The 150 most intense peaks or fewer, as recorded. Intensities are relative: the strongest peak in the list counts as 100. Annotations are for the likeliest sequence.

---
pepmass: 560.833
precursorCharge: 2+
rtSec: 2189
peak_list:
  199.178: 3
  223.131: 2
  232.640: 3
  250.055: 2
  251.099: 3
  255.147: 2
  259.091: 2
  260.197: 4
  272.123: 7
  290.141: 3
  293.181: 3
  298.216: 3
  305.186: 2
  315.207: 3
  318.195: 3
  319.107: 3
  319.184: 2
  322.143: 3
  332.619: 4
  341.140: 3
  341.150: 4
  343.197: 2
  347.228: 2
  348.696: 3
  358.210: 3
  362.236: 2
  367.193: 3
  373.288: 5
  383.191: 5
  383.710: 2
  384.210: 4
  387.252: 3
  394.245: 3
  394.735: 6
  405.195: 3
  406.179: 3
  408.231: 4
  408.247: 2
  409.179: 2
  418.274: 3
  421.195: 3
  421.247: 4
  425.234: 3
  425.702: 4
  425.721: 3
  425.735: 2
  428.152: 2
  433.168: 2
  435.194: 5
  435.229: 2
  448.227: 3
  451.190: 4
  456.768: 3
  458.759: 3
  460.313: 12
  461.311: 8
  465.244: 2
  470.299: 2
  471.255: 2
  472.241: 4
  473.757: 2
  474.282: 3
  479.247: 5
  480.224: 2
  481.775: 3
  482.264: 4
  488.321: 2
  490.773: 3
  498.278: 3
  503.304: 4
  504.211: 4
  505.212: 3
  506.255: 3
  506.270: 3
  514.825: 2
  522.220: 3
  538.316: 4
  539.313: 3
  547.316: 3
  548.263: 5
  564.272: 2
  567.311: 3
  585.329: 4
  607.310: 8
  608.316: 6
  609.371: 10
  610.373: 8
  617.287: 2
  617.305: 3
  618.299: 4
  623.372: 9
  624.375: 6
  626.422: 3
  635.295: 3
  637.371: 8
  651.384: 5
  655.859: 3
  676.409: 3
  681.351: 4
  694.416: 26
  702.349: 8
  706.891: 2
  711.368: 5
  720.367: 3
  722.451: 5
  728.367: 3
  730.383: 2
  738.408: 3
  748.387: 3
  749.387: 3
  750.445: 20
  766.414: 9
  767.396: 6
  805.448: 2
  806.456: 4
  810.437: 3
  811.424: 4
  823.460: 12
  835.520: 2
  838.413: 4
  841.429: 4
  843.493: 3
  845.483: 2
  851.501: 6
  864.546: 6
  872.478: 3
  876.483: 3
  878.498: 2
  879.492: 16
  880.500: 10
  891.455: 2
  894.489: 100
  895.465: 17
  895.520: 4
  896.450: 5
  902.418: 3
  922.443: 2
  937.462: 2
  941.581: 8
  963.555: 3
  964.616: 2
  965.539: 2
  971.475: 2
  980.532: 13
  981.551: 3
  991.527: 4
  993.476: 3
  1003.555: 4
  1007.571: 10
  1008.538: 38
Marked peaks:
199.178 → a2
260.197 → y2
272.123 → int. AEA
298.216 → b3
322.143 → int. AYS
373.288 → y3
460.313 → y4
623.372 → y5
624.375 → y5 isotope
676.409 → y6-H2O
694.416 → y6
730.383 → b7-H2O
748.387 → b7
805.448 → y7-H2O
823.460 → y7
876.483 → y8-H2O
894.489 → y8
1007.571 → y9
Likeliest peptide: LIAEAYSLLK
P(correct): 99%
Modified residues: none; Calculated monoisotopic mass: 1119.6540 Da; Matched intensity: 28%; Bond coverage: 8 of 9; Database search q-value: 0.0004; Observed mass: 1119.651 Da

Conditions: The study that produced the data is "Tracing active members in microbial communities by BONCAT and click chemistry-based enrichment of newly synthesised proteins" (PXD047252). Species listed for the study: Saccharomyces cerevisiae and Escherichia coli str. K-12 substr. W3110. Conditions of this sample: extract: newly synthesised protein eluate (amino acid-blocked streptavidin beads). The digestion used trypsin. Acquisition was done on Bruker Daltonics timsTOF series.